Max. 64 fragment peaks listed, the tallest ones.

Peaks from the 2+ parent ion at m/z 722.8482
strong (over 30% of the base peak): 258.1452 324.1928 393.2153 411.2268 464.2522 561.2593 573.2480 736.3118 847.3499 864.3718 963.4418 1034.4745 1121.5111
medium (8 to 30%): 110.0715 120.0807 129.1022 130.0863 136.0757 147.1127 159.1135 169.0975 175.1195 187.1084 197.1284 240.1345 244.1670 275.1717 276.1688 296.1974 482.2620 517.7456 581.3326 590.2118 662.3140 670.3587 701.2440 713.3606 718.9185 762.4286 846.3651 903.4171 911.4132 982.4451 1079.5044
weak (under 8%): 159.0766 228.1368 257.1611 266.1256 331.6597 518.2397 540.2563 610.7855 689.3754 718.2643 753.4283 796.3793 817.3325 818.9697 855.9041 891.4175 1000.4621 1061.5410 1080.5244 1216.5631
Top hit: [Gln->pyro-Glu]-QIVSAVQYC[Carboxymethyl]HQK
Match probability: 0.99
PTMs: cyclisation to pyroglutamate on the N-terminus and carboxymethylation on C9
Chemical formula: C63H97N17O20S
Calculated mass: 1443.6816 Da
Backbone bonds with an ion: 9 of 11
Observed mass: 1443.682 Da
Stretches of unproven order: Q1-I2, C9-H10
Labelled peaks:
147.1127,y(1)+
275.1717,y(2)+
573.2480,y(4)+
736.3118,y(5)+
864.3718,y(6)+
963.4418,y(7)+
1034.4745,y(8)+
517.7456,y(8)++
1121.5111,y(9)+
561.2593,y(9)++
610.7855,y(10)++
324.1928,b(3)+
411.2268,b(4)+
482.2620,b(5)+
581.3326,b(6)+
129.1022,y(1)-H2O+
130.0863,y(1)-NH3+
257.1611,y(2)-H2O+
258.1452,y(2)-NH3+
847.3499,y(6)-NH3+
393.2153,b(4)-H2O+
464.2522,b(5)-H2O+
197.1284,a(2)+
296.1974,a(3)+
159.0766,int. SA
159.1135,int. VS-CO
169.0975,int. VS-H2O
187.1084,int. VS
228.1368,int. VQ
266.1256,int. HQ
110.0715,Imm-H
136.0757,Imm-Y

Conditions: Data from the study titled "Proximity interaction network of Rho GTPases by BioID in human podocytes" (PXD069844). The specimen is from Homo sapiens. Sample conditions: material: immortalized podocytes, streptavidin pulldown; treatment: BioID bait Rac1; genotype: nucleotide-free mutant. Protein cleavage by trypsin. MS/MS acquired on Orbitrap Fusion.